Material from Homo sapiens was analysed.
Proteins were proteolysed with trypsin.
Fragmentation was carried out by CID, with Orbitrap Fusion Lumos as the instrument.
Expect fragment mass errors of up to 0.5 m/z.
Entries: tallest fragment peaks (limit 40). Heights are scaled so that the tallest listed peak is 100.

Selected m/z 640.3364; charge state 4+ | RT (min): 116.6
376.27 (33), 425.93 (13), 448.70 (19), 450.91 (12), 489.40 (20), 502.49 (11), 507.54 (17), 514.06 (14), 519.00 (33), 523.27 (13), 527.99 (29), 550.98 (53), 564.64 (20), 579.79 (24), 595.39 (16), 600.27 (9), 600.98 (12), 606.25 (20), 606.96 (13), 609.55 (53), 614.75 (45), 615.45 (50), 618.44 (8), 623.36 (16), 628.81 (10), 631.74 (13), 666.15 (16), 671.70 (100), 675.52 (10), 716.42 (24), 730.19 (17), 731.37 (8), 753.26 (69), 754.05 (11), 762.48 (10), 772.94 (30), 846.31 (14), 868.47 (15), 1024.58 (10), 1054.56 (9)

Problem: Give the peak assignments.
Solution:
376.27  y1
450.91  y5++
489.40  y2
502.49  y10+++
507.54  y6++
527.99  b7++
550.98  y7++
564.64  y11+++
595.39  b3
600.27  b8-H2O++
609.55  b8++
614.75  y8++
666.15  b9++
671.70  y9++
730.19  b10++
753.26  y10++
846.31  y11++
868.47  b6
1054.56  b7

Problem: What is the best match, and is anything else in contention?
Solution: (+229.16)-HVEEGSWYIQSLC(+57.02)NHLK(+229.16)
Probability correct: 99%
Lower-ranked matches: none in contention

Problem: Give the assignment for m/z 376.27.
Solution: At m/z 376.27 the ion is y1, which denotes the last residue (K), charge 1+.

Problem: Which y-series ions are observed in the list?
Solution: y1, y2, y5, y6, y7, y8, y9, y10 and y11.